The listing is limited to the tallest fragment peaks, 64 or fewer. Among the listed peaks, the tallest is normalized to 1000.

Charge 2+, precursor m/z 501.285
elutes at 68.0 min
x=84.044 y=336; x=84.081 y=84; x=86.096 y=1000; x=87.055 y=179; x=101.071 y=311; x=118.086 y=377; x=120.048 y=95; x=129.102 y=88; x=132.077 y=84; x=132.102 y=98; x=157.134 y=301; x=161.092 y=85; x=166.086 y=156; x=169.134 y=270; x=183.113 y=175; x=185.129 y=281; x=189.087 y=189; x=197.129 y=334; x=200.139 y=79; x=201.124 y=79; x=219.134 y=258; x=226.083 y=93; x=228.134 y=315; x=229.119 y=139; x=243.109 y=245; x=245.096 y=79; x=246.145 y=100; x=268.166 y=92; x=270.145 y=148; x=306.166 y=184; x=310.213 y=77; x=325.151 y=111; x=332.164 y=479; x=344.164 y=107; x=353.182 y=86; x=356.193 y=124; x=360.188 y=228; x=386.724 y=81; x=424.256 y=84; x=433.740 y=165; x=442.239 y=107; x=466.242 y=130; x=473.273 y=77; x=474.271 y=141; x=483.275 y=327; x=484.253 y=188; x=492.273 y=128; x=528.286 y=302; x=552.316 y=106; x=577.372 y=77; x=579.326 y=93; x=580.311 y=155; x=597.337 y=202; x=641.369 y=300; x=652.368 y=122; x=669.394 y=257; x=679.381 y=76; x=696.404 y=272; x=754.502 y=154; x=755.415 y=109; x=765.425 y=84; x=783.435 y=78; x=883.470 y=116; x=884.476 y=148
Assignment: QLQNIVSTV
Estimated confidence: almost certain, 99%
PTMs: none | Molecular formula: C43H76N12O15 | Monoisotopic mass: 1000.5553 Da | Explained intensity: 38% | Order not shown by the fragments: Q1-N4
Labelled peaks:
mz,ion
84.044,immonium Q-NH3
86.096,immonium L/I
87.055,immonium N
101.071,a1
118.086,y1
201.124,y2-H2O
219.134,y2
306.166,y3
353.182,b3-NH3
356.193,int LQN
466.242,b4-H2O
484.253,b4
579.326,b5-H2O
580.311,b5-NH3
597.337,b5
679.381,b6-NH3
696.404,b6
765.425,b7-H2O
783.435,b7
884.476,b8
Probably mixed in: ALM(+15.99)PVLNQV [z=2] - b2 185.129, y2 246.145, b3 332.164, y3 360.188, y4 473.273, b5 528.286, b6 641.369, y6 669.394, b7 755.415, b8 883.470

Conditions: Source species: Homo sapiens. Recorded for this sample: run type: fraction series; strain: SK-N-MC expressing HLA-A*02:01; material: cells; health: Ewing sarcoma; treatment: interferon gamma; dose: 100 IU/mL; time: 24 h; extract: HLA class I peptides (bb7.2 immunoprecipitation); fraction: 8. The samples were not digested with a protease. Measured on Orbitrap Fusion (HCD).